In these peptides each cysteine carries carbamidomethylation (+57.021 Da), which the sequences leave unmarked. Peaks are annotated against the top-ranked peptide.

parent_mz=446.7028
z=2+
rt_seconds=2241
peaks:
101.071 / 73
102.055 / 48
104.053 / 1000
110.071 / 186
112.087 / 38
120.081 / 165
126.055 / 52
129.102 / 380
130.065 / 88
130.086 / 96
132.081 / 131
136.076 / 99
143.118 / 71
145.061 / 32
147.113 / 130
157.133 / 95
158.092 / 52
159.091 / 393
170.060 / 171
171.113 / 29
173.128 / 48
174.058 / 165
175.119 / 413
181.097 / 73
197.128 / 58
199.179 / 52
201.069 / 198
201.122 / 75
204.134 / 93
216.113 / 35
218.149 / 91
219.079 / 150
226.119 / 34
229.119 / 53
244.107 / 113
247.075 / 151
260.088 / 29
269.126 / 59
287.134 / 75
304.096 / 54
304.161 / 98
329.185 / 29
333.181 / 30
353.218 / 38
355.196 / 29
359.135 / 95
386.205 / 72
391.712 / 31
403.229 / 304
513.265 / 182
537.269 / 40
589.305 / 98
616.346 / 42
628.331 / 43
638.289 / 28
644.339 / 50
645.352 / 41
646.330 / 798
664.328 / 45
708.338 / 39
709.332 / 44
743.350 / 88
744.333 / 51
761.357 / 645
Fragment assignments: y1 175.119, y2 304.161, y3 403.229, y4 589.305, y5 646.330, y6 761.357, b2 247.075, b3 304.096, y1-NH3 158.092, y2-NH3 287.134, y3-NH3 386.205, y6-H2O 743.350, y6-NH3 744.333, a2 219.079, VE-CO internal 201.122, GW-CO internal 216.113, VE internal 229.119, GW internal 244.107, DGW internal 359.135, imm E 102.055, imm M 104.053, imm R-NH3 112.087, imm W 159.091
ID: MDGWVER, almost certain, 99%
Modified residues: none
Elemental formula: C38H57N11O12S
Calculated monoisotopic mass: 891.3909 Da
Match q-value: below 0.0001
From protein: Metal-dependent amidohydrolase (TAT secreted) (Rmet_0005, Q1LSI5)
Residues: 314-320
Measured neutral mass: 891.391 Da
Order taken from the database: none

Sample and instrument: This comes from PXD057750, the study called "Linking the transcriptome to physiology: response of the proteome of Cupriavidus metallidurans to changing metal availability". The analysed material came from Cupriavidus metallidurans CH34. The sample: medium: Tris-buffered mineral salt medium with sodium gluconate. The enzyme used for digestion was trypsin. Instrument = Orbitrap Exploris 480; fragmentation = HCD.